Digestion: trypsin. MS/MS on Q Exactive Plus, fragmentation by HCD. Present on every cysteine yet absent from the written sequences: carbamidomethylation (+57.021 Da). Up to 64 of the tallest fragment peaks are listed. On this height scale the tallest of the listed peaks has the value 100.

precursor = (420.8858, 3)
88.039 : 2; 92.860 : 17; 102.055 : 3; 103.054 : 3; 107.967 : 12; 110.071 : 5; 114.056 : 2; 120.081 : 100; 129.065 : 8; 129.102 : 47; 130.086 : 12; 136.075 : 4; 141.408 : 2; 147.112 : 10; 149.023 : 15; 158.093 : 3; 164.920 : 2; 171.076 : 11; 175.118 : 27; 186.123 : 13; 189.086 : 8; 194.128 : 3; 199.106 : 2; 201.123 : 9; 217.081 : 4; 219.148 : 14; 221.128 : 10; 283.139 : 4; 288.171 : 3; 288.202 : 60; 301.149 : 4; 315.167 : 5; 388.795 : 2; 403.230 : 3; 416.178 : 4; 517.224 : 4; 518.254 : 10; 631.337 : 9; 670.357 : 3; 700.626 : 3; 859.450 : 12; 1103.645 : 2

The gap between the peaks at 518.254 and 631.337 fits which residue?
That is a gap of 113.083, so it matches leucine or isoleucine (L/I) (residue mass 113.084).

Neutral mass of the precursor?
Neutral mass: 1259.636 Da; formula: (m/z − 1.00728) × 3.

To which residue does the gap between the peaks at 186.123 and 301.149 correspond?
The residue mass of aspartate (D) is 115.027, which matches the gap of 115.026.

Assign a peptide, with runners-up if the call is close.
1) KGDESLIDDIR (confidence 99%)

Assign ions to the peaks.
{"y1": 175.118, "y2": 288.202, "y3": 403.230, "y4": 518.254, "y5": 631.337, "b2": 186.123, "b3": 301.149, "b5": 517.224, "y1-NH3": 158.093, "b3-H2O": 283.139, "D immonium": 88.039, "E immonium": 102.055}

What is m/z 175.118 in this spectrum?
That's y1 at m/z 175.118, in other words the last residue (R), charge 1+.

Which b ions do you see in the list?
b2, b3 and b5.

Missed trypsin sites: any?
1, namely after K1.

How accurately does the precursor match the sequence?
A theoretical m/z of 420.8859 puts the error at -0.1 ppm.